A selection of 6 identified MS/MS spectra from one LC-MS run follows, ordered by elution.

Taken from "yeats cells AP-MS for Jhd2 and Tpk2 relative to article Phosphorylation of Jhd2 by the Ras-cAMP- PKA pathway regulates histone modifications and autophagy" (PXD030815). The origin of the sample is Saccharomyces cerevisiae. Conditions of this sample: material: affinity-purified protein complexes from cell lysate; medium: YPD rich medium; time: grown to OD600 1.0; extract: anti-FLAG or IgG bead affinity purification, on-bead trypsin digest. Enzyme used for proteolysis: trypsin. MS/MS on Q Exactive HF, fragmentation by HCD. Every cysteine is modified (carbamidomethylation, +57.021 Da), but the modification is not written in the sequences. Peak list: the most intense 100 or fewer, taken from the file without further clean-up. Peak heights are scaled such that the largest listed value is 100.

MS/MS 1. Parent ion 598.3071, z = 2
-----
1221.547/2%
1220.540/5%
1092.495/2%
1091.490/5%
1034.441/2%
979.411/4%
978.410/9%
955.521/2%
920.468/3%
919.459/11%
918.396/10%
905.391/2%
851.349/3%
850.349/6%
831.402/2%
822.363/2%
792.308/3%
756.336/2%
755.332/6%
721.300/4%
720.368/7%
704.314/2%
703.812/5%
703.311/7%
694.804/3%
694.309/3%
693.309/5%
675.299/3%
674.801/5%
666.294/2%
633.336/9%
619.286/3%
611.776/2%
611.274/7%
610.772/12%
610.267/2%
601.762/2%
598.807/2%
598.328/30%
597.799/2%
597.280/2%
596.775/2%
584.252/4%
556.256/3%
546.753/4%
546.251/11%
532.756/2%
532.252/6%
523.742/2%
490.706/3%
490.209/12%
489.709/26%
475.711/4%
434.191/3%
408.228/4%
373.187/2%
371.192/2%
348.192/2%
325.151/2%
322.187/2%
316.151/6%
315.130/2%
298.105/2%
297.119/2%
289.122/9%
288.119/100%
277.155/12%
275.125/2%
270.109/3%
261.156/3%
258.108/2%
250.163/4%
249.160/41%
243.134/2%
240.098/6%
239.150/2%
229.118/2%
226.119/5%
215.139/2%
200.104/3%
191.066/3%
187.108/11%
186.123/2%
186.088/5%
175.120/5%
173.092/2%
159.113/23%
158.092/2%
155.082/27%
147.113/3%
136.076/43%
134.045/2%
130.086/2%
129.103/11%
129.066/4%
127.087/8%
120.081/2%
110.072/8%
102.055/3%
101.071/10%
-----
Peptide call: YLAQSPQFNK
Conf.: high, 90%
Calculated monoisotopic mass: 1194.6033 Da | Species: Saccharomyces cerevisiae
Peak annotations: immonium Y = 136.076; a2 = 249.160; b2 = 277.155; y1-H2O = 129.103; b5-NH3 = 546.251; y8 = 919.459; immonium Q = 101.071; y5 = 633.336; y6 = 720.368; y3 = 408.228; a2 isotope = 250.163; y2 = 261.156; y8 isotope = 920.468; y1 = 147.113; y7-NH3 = 831.402; int PQF = 373.187; immonium F = 120.081; b3 = 348.192; y1-NH3 = 130.086

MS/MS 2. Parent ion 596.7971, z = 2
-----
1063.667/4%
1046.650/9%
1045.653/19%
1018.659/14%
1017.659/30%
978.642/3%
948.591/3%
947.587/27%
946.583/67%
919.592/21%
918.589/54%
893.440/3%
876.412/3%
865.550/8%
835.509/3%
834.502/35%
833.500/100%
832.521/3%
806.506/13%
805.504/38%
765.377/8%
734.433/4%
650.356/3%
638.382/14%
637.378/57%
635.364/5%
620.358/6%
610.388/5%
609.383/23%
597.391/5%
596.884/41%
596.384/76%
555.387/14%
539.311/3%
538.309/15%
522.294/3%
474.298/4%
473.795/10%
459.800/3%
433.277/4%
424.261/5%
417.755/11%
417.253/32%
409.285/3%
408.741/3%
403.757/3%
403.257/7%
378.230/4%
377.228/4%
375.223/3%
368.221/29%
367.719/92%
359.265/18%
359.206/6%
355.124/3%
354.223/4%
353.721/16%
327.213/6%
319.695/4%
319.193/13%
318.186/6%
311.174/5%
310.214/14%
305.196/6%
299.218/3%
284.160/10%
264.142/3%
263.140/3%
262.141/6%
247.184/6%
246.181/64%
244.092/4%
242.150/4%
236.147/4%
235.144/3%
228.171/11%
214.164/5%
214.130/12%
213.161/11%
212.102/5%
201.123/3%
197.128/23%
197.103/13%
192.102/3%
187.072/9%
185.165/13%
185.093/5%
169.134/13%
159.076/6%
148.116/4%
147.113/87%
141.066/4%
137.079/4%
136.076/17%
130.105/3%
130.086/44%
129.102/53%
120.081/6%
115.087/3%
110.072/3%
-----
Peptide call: GELQDQFIDK
Conf.: high, 90%
Calculated monoisotopic mass: 1191.5772 Da | Species: Saccharomyces cerevisiae
Peak annotations: y1 = 147.113; y1-H2O = 129.102; y1-NH3 = 130.086; b2 = 187.072; y6 = 765.377; immonium F = 120.081; a2 = 159.076; y2 = 262.141; y1 isotope = 148.116; y4 = 522.294; y7-NH3 = 876.412; y7 = 893.440; y3 = 375.223; y5 = 650.356; y1-H2O isotope = 130.105

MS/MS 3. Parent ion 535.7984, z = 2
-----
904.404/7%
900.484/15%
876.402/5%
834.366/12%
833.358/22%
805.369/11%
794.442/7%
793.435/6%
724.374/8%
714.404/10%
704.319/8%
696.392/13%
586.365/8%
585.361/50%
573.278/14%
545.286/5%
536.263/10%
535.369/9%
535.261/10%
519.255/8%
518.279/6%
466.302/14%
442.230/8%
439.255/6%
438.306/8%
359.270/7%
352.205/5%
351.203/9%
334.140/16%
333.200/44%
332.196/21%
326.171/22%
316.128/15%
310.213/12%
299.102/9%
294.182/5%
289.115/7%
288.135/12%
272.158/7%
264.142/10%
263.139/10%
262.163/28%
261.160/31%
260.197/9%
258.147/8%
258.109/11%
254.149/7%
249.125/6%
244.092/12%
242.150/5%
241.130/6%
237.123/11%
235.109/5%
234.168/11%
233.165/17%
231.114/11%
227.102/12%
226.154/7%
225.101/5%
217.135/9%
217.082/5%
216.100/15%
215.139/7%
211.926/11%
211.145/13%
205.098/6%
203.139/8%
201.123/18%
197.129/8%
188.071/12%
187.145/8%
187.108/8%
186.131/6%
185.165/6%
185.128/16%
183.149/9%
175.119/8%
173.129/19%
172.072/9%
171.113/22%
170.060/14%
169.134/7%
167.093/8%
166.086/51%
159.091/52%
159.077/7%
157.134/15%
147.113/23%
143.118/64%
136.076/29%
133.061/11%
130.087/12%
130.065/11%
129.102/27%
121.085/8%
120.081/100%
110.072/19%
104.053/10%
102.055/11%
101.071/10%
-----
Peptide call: GIWEPEVIK
Conf.: very high, 99%
Calculated monoisotopic mass: 1069.5808 Da | Species: Saccharomyces cerevisiae
Peak annotations: a2 = 143.118; immonium W = 159.091; y5 = 585.361; y1-H2O = 129.102; y1 = 147.113; b2 = 171.113; int PEV = 326.171; y7 = 900.484; y6-H2O = 696.392; y1-NH3 = 130.087; immonium E = 102.055; y6 = 714.404; y2 = 260.197; y5 isotope = 586.365; y7-NH3 2+ = 442.230; y3 = 359.270; int PEVI = 439.255

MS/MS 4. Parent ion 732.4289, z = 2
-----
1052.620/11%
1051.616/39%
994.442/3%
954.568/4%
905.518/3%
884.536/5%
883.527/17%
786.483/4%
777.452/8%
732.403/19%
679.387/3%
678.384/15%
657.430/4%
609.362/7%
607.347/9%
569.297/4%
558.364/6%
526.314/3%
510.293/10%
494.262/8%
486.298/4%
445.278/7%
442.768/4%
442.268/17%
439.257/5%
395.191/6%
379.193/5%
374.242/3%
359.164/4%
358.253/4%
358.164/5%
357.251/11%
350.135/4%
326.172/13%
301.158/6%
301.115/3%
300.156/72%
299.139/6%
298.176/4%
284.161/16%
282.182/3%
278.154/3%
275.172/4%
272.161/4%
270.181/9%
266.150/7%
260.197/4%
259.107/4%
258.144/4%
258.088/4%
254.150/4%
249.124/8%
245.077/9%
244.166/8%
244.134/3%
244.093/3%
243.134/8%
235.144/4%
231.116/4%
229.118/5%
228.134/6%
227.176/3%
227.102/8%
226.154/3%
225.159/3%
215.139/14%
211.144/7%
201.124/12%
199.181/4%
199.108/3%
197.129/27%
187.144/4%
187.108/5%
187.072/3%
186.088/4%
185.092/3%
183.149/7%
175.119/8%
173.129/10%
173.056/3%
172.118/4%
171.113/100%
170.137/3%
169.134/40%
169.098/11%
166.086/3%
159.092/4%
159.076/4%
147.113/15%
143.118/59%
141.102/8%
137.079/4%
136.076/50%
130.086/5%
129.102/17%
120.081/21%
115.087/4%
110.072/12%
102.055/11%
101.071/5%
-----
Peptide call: GIEIPAPEVLAVQK
Conf.: very high, 99%
Calculated monoisotopic mass: 1462.8395 Da | Species: Saccharomyces cerevisiae
Peak annotations: b2 = 171.113; b3 = 300.156; a2 = 143.118; y10 = 1051.616; y1-H2O = 129.102; y8 2+ = 442.268; y8 = 883.527; b7 = 678.384; y1 = 147.113; int IE-CO = 215.139; int PEV = 326.172; int EV-CO = 201.124; immonium E = 102.055; y10 isotope = 1052.620; int PA = 169.098; b5 = 510.293; int PAPEVL = 607.347; int IE = 243.134; int PE = 227.102; int PAPEV = 494.262; int PA-CO = 141.102; y4 = 445.278; int PAP = 266.150; int IP-CO = 183.149; int IP = 211.144; int PEVLAV = 609.362; int PAPE = 395.191; y5 = 558.364; int VQ = 228.134; b3 isotope = 301.158; int EV = 229.118; y1-NH3 = 130.086; immonium Q = 101.071; y8 isotope = 884.536; int PEVL = 439.257; y2-NH3 = 258.144; y6 = 657.430; y7 = 786.483; y8 2+ isotope = 442.768; a3 = 272.161; b2 isotope = 172.118; y2 = 275.172; y9 = 954.568; y3 = 374.242; b7 isotope = 679.387; int IPA = 282.182; y10 2+ = 526.314; int IE isotope = 244.134; int PE-CO = 199.108

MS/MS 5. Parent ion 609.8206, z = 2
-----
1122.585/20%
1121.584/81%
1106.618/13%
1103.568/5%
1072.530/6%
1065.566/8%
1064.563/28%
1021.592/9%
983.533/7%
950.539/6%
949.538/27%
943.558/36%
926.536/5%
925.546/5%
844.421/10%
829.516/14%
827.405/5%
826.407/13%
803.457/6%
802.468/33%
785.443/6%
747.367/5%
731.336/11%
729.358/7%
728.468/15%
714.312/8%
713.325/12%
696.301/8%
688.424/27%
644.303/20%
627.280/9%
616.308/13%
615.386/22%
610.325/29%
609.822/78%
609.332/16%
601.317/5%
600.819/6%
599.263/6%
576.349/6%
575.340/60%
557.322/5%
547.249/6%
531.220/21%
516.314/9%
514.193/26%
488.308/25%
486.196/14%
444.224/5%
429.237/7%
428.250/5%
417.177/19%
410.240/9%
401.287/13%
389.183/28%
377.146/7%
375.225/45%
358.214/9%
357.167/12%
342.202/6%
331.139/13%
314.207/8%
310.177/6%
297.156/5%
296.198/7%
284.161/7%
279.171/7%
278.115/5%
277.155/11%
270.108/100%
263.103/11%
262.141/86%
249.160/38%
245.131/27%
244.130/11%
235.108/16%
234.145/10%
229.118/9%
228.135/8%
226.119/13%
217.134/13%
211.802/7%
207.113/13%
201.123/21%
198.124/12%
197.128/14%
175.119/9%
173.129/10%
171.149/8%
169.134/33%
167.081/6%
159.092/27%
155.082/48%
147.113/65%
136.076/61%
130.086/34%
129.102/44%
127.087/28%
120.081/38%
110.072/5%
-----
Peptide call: PGDFNLSLLDK
Conf.: very high, 99%
Calculated monoisotopic mass: 1217.6292 Da
Peak annotations: b3 = 270.108; y2 = 262.141; y10 = 1121.584; precursor 2+ = 609.822; y1 = 147.113; y5 = 575.340; b2 = 155.082; y3 = 375.225; y1-H2O = 129.102; immonium F = 120.081; y1-NH3 = 130.086; y7 = 802.468; precursor 2+ isotope = 610.325; a2 = 127.087; a4 = 389.183; y9 = 1064.563; y6 = 688.424; y8 = 949.538; b5-NH3 = 514.193; y4 = 488.308; b5 = 531.220; int LS = 201.123; b6 = 644.303; y10 isotope = 1122.585; b4 = 417.177; int DF-CO = 235.108; a6 = 616.308; b8-H2O = 826.407; b7-H2O = 713.325; int DF = 263.103; b7 = 731.336; y2-H2O = 244.130; int LS-CO = 173.129; b8 = 844.421; int LD = 229.118; b6-NH3 = 627.280; b7-NH3 = 714.312; int LSL = 314.207; y9 isotope = 1065.566; int NL = 228.135; int DFN = 377.146; int SLLD = 429.237; int LSL-H2O = 296.198; y5-H2O 2+ = 279.171; b10 = 1072.530; precursor-H2O 2+ = 600.819; y8 isotope = 950.539; y7-NH3 = 785.443; int LLD = 342.202; y10-H2O = 1103.568; b8-H2O isotope = 827.405; int NLSL = 428.250; precursor-H2O 2+ isotope = 601.317

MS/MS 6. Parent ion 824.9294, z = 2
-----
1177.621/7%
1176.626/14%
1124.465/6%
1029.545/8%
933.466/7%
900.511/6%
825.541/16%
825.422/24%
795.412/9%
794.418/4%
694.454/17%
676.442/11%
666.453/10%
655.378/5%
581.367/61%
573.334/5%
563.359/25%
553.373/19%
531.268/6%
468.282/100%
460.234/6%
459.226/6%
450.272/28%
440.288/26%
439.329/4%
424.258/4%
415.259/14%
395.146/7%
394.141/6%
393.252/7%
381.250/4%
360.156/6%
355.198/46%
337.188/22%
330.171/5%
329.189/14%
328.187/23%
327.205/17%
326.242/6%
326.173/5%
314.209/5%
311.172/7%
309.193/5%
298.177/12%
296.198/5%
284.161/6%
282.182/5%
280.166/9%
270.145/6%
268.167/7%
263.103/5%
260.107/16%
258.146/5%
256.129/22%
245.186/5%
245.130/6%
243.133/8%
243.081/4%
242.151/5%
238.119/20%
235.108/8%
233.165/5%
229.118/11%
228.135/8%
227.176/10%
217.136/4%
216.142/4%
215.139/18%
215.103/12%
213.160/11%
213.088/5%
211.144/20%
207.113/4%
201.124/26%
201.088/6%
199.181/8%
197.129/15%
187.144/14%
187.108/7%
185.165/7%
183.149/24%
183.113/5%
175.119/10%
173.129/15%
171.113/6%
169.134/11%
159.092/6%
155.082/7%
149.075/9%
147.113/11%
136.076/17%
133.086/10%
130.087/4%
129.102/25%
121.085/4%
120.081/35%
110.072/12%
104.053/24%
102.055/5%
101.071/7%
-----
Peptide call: FDPIFEDLVTLSPR
Conf.: high, 85%
Close rivals: other [very low, 15%]
Calculated monoisotopic mass: 1647.8508 Da | Species: Saccharomyces cerevisiae
Peak annotations: immonium F = 120.081; y10 = 1176.626; y1 = 175.119; y9 = 1029.545; a2 = 235.108; y10 isotope = 1177.621; y7 2+ = 393.252; b3 = 360.156; y8 = 900.511; y5 = 573.334; immonium E = 102.055; y6-NH3 = 655.378; b2 = 263.103; immonium F isotope = 121.085